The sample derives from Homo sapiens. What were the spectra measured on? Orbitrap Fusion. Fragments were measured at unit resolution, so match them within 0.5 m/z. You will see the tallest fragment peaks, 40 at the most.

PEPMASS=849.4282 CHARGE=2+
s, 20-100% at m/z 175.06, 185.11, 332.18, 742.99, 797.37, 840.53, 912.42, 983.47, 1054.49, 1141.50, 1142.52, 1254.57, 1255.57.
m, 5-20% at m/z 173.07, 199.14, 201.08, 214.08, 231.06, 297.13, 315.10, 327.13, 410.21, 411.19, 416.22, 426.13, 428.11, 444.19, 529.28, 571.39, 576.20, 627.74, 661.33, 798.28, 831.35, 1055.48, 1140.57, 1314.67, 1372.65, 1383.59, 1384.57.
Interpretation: GGVTEISAADK[+8.0142]AEEFR[+10.0083] 99%
Modified residues: a heavy SILAC label on K11 and a heavy SILAC label on R16
Elemental formula: C59[13C]12H114N14[15N]6O27
Precursor mass error: +1.9 ppm
Bond coverage: 11 of 15
Protein: Xaa-Pro aminopeptidase 1 (XPNPEP1, Q9NQW7)
Protein positions: 355-370
Taxon: Homo sapiens
Measured neutral mass: 1696.842 Da
Peak annotations: 185.11 y1, 214.08 b3, 297.13 b4-H2O, 315.10 b4, 332.18 y2, 416.22 a5, 426.13 b5-H2O, 444.19 b5, 529.28 a6, 571.39 y10++, 627.74 y11++, 661.33 y5, 742.99 y13++, 797.37 y6, 798.28 y6 isotope, 840.53 precursor-H2O++, 912.42 y7, 983.47 y8, 1054.49 y9, 1055.48 y9 isotope, 1141.50 y10, 1142.52 y10 isotope, 1254.57 y11, 1255.57 y11 isotope, 1383.59 y12, 1384.57 y12 isotope